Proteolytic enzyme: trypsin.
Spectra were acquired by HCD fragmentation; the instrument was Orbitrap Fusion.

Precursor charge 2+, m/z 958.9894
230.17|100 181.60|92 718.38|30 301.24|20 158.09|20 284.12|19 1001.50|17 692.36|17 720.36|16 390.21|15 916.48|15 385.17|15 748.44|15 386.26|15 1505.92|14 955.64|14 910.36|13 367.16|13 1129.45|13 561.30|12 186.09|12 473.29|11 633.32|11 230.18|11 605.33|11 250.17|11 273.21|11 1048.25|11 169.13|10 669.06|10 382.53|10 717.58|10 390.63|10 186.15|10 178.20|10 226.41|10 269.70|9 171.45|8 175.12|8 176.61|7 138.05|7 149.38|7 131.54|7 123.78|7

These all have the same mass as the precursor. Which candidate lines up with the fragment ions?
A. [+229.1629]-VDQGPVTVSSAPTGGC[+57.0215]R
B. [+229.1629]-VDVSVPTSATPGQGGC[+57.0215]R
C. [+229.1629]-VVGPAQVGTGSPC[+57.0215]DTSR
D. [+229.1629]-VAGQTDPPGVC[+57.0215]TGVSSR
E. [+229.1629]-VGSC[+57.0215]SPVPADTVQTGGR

Choice E ([+229.1629]-VGSC[+57.0215]SPVPADTVQTGGR). Match counts for b and y ions: 1 for A, 1 for B, 1 for C, 1 for D and 9 for E.

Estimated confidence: 99%
Ions assigned:
m/z 158.09: y1-NH3
m/z 175.12: y1
m/z 230.17: tag ion
m/z 284.12: int PAD
m/z 301.24: a1
m/z 385.17: int PADT
m/z 386.26: b2
m/z 390.21: y4
m/z 473.29: b3
m/z 605.33: a4
m/z 633.32: b4
m/z 692.36: a5
m/z 718.38: y7
m/z 720.36: b5
m/z 916.48: b7
m/z 1001.50: y10